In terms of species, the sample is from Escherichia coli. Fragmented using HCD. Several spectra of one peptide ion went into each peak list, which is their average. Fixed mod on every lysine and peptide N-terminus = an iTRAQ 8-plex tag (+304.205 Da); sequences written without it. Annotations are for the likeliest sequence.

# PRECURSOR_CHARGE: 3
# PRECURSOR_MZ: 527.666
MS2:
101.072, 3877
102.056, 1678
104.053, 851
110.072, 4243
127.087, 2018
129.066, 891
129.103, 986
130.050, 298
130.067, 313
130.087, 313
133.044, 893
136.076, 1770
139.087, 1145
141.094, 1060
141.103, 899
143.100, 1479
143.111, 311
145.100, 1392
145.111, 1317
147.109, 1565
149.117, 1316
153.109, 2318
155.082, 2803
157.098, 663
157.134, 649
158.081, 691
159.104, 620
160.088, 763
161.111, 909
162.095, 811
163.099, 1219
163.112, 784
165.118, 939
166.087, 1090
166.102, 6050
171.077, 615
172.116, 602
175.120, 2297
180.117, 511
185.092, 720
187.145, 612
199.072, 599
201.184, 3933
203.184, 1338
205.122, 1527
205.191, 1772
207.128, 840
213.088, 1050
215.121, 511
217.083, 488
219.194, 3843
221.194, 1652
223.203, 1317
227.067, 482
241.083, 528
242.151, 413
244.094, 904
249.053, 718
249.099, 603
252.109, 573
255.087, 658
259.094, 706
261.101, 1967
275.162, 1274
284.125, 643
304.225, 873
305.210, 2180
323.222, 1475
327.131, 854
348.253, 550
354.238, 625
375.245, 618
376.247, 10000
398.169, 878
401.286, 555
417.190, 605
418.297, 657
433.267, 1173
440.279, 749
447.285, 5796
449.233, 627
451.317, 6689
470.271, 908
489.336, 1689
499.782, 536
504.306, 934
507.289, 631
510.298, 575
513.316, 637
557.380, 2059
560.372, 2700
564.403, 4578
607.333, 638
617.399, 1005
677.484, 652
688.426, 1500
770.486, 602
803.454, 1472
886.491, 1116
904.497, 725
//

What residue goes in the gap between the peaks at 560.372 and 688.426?
The difference is 128.054, which corresponds to glutamine (Q), residue mass 128.059.

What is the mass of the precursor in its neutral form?
The expression (m/z − 1.00728) × 3 evaluates to 1579.976 Da.

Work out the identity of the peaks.
mz,ion
451.317,y1 +K
564.403,y2 +L
677.484,y3 +I
376.247,b1 +A
447.285,b2 +A
560.372,b3 +L
688.426,b4 +Q
803.454,b5 +N(deam)
904.497,b6 +T
886.491,b6-H2O
348.253,a1
101.072,imm. Q
305.210,tag ion

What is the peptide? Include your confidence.
1. AALQN(deam)TILK, probability 99%

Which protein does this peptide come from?
NADH-quinone oxidoreductase subunit C/D (nuoC, P33599), residues 393 to 401.

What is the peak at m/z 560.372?
What appears at m/z 560.372 is b3, namely the first 3 residues (AAL), charge 1+.

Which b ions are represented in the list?
b1, b2, b3, b4, b5 and b6.